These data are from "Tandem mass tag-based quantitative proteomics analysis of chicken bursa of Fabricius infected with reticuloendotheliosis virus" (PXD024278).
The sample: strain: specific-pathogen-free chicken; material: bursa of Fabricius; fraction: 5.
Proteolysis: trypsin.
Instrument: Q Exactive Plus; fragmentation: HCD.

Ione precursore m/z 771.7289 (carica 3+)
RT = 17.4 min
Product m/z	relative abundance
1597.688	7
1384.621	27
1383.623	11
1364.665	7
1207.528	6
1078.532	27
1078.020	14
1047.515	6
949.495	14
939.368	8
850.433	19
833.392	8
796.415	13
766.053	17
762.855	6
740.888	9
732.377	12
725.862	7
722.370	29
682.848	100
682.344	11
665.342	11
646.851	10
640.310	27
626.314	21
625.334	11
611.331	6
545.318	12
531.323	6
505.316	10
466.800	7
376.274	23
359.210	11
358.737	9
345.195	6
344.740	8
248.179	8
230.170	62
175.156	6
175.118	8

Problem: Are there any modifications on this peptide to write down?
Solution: Yep: a TMT 6/10/11-plex tag on the N-terminus, a TMT 6/10/11-plex tag on K2, carbamidomethylation on C6, carbamidomethylation on C11 and a TMT 6/10/11-plex tag on K13.

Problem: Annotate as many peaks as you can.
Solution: 230.170 [intact tag], 358.737 [b2^2+], 359.210 [b1], 376.274 [y1], 505.316 [y2], 545.318 [b5^2+], 625.334 [b6^2+], 665.342 [y3], 682.848 [b7^2+], 722.370 [y4], 732.377 [b8^2+], 766.053 [p-NH3^3+], 796.415 [b9^2+], 833.392 [y5-NH3], 850.433 [y5], 949.495 [y6], 1207.528 [y8-NH3], 1597.688 [y11]

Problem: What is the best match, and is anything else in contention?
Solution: [+229.1629]-EK[+229.1629]PFEC[+57.0215]DVQGC[+57.0215]EK[+229.1629], probability 0.99

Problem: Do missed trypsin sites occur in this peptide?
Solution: No site was missed.

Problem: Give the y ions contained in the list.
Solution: y1, y2, y3, y4, y5, y6 and y11.

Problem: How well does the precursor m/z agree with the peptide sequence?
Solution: The theoretical m/z is 771.7323, which gives an error of -4.3 ppm.

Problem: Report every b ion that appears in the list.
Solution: b1, b2, b5, b6, b7, b8 and b9.